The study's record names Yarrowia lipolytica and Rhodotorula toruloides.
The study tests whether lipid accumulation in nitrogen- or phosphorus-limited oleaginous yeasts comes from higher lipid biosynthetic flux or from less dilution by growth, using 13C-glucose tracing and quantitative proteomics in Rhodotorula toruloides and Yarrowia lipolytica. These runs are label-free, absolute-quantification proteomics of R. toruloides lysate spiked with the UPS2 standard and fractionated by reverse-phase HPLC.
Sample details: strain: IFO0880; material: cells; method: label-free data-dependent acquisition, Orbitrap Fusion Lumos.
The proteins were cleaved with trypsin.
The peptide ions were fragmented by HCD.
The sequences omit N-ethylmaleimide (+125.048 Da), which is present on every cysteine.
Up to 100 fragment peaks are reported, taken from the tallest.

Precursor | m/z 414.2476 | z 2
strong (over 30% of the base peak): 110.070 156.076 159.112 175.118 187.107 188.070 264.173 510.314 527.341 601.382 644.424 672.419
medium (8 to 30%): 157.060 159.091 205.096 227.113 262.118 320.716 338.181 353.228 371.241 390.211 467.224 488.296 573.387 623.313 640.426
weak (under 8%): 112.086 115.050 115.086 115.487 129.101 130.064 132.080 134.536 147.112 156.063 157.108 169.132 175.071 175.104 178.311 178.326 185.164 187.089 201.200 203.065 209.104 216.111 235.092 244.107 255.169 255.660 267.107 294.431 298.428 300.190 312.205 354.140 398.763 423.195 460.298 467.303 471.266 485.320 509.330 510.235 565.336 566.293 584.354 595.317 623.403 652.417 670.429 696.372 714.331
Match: RLFAIAH
Probability: 0.70
Close rivals: none in contention
Peak identities:
- 156.076: y1
- 672.419: b6
- 110.070: Imm-H
- 644.424: a6
- 601.382: b5
- 573.387: a5
- 227.113: y2
- 488.296: b4
- 584.354: b5-NH3
- 112.086: Imm-R-NH3
- 209.104: y2-H2O
- 471.266: b4-NH3
- 460.298: a4